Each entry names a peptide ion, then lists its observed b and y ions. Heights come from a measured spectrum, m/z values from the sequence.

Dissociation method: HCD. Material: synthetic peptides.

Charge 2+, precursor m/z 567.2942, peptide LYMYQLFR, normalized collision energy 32
peak_mz 175.119 | int 70 | annotation y1
peak_mz 277.155 | int 430 | annotation b2
peak_mz 322.187 | int 60 | annotation y2
peak_mz 408.195 | int 30 | annotation b3
peak_mz 435.271 | int 90 | annotation y3
peak_mz 563.330 | int 180 | annotation y4
peak_mz 726.393 | int 500 | annotation y5
peak_mz 857.434 | int 1000 | annotation y6
peak_mz 1020.497 | int 240 | annotation y7

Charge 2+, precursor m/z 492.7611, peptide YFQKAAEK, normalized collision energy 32
peak_mz 147.113 | int 410 | annotation y1
peak_mz 284.150 | int 180 | annotation b4++
peak_mz 311.139 | int 260 | annotation b2
peak_mz 337.695 | int 50 | annotation y6++
peak_mz 347.193 | int 130 | annotation y3
peak_mz 411.229 | int 600 | annotation y7++
peak_mz 418.230 | int 400 | annotation y4
peak_mz 439.198 | int 80 | annotation b3
peak_mz 546.325 | int 530 | annotation y5
peak_mz 674.383 | int 1000 | annotation y6
peak_mz 709.367 | int 60 | annotation b6
peak_mz 821.452 | int 540 | annotation y7
peak_mz 838.409 | int 90 | annotation b7

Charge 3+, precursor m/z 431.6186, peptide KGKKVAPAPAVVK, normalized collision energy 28
peak_mz 147.113 | int 600 | annotation y1
peak_mz 186.124 | int 108 | annotation b2
peak_mz 246.181 | int 169 | annotation y2
peak_mz 257.173 | int 169 | annotation y5++
peak_mz 306.713 | int 262 | annotation b6++
peak_mz 341.218 | int 893 | annotation y7++
peak_mz 390.758 | int 246 | annotation b8++
peak_mz 474.803 | int 246 | annotation b10++
peak_mz 513.340 | int 969 | annotation y5
peak_mz 524.337 | int 338 | annotation b11++
peak_mz 582.877 | int 215 | annotation y12++
peak_mz 584.377 | int 323 | annotation y6
peak_mz 612.419 | int 369 | annotation b6
peak_mz 681.429 | int 1000 | annotation y7
peak_mz 752.466 | int 108 | annotation y8